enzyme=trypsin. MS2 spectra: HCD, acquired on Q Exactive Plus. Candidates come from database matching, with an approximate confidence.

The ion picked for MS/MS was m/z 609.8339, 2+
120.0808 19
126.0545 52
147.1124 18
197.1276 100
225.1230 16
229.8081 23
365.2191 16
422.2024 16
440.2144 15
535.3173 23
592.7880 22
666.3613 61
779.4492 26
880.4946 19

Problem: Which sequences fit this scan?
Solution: (fo)-PVNTIMGLFAK, probability 85%

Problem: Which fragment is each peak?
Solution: 147.11 y(1); 365.22 y(3); 535.32 y(5); 666.36 y(6); 779.45 y(7); 880.49 y(8); 126.05 b(1); 225.12 b(2); 440.21 b(4); 422.20 b(4)-H2O; 197.13 a(2); 120.08 imm F